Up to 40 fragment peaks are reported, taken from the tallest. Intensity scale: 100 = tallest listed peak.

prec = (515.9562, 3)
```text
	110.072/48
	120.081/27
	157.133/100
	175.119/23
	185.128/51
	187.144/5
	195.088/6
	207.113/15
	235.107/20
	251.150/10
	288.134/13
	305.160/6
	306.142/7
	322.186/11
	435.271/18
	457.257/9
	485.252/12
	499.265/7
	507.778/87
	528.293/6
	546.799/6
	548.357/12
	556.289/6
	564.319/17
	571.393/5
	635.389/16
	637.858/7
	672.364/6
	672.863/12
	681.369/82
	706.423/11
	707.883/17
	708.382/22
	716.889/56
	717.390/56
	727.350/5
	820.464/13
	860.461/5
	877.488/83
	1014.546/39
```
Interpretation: LASFLHGNASLLFR - 0.99
Mods: none; Theoretical neutral mass: 1544.8463 Da; Error: +0.3 ppm; Explained intensity: 94%; Cleavages seen: 13 of 13
Peak assignments:
m/z 157.13: a2+
m/z 507.78: y9++
m/z 877.49: y8+
m/z 681.37: y12++
m/z 717.39: y13++ isotope
m/z 716.89: y13++
m/z 185.13: b2+
m/z 110.07: H immonium
m/z 1014.55: y9+
m/z 120.08: F immonium
m/z 175.12: y1+
m/z 708.38: b7-H2O+
m/z 235.11: int SF
m/z 435.27: y3+
m/z 564.32: y10++
m/z 707.88: y13-H2O++
m/z 635.39: y5+
m/z 207.11: int SF-CO
m/z 288.13: int ASF-H2O
m/z 820.46: y7+
m/z 485.25: int SFLH
m/z 548.36: y4+
m/z 706.42: y6+
m/z 322.19: y2+
m/z 251.15: int LH
m/z 306.14: int ASF
m/z 637.86: y11++
m/z 499.27: y9-NH3++
m/z 195.09: int HG
m/z 672.36: y12-H2O++
m/z 305.16: y2-NH3+
m/z 860.46: y8-NH3+

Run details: The specimen is from Homo sapiens. Sample details: strain: HUVEC; material: endothelial cell lysate immunoprecipitate; genotype: p130Cas 15F mutant overexpression; treatment: untreated; time: 0 min; extract: p130Cas IP; method: nanoLC-MS/MS Q Exactive, label-free DDA. Note that fragmentation was by HCD.